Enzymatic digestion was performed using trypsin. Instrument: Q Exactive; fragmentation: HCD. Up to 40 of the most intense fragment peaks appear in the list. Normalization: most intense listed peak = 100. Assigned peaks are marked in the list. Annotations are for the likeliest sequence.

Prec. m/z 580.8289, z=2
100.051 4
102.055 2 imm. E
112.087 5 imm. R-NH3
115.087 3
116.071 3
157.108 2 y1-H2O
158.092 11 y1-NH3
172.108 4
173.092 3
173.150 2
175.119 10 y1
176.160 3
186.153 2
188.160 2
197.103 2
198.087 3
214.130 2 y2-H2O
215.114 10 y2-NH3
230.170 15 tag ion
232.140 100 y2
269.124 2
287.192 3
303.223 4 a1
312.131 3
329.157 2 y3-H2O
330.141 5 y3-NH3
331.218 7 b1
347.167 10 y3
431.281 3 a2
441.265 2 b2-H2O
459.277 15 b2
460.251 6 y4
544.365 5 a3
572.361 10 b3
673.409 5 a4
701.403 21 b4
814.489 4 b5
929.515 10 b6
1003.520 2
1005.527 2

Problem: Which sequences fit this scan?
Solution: (tmt)-TQLEIN(deam)GR
Chance of being right: 99%

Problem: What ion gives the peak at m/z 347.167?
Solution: It is y3 at m/z 347.167: the last 3 residues (NGR), charge 1+.

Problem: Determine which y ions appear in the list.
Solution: y1, y2, y3 and y4.

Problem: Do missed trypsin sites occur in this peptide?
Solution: Zero missed sites.